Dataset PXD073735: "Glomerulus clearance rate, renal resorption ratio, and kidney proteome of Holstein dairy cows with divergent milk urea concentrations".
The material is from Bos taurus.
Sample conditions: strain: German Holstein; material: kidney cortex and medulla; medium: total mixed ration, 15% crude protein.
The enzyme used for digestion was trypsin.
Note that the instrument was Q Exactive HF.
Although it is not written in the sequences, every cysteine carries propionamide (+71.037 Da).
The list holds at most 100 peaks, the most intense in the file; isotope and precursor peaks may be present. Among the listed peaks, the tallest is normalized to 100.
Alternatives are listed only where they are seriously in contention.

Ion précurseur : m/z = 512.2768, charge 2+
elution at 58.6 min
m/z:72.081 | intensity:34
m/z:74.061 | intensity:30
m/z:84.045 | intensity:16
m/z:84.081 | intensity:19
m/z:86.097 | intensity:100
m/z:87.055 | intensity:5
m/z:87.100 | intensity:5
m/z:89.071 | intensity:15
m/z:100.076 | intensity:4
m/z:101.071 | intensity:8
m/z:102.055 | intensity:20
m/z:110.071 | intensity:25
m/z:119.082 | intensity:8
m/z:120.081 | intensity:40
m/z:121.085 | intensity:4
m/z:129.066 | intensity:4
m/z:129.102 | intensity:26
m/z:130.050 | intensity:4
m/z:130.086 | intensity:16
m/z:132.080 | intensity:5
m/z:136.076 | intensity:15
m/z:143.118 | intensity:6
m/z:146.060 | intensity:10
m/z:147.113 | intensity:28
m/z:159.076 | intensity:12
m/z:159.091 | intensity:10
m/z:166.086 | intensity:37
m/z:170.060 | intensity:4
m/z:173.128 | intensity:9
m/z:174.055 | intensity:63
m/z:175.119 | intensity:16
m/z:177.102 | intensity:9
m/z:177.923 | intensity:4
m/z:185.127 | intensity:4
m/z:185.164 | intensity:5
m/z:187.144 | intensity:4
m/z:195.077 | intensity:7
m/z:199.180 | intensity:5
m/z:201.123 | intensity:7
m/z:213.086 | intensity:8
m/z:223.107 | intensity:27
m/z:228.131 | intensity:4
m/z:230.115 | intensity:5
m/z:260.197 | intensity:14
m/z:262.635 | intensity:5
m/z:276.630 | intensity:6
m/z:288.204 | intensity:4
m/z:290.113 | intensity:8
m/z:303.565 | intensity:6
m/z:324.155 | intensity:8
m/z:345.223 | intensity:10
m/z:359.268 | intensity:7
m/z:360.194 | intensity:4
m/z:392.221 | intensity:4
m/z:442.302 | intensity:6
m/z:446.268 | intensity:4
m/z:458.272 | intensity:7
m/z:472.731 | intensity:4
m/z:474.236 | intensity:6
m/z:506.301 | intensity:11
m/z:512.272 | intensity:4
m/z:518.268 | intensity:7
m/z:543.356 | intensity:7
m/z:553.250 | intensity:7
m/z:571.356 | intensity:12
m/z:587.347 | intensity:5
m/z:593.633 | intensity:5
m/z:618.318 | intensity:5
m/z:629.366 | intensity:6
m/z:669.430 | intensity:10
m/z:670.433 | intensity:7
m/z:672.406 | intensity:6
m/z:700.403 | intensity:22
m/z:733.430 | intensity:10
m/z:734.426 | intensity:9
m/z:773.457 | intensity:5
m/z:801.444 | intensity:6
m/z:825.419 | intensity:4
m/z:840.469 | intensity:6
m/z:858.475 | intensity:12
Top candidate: RTLSIETGF
Confidence: 98%
PTMs: none | Chemical formula: C45H74N12O15 | Calculated monoisotopic mass: 1022.5397 Da | Bond coverage: 5 of 8 | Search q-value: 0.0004 | Source protein: ATP-dependent 6-phosphofructokinase, liver type (PFKL, A1A4J1) | Position in protein: 772-780 | Stretches of unproven order: R1-S4
Interpreted peaks: 74.06 -> T immonium, 84.05 -> E-18 immonium, 86.10 -> L/I immonium, 87.10 -> L/I immonium M+1, 102.06 -> E immonium, 120.08 -> F immonium, 121.09 -> F immonium M+1, 166.09 -> y1, 223.11 -> y2, 324.16 -> y3, 392.22 -> b7-18^2, 458.27 -> b4, 571.36 -> b5, 672.41 -> a6, 700.40 -> b6, 773.46 -> a7, 801.44 -> b7, 858.48 -> b8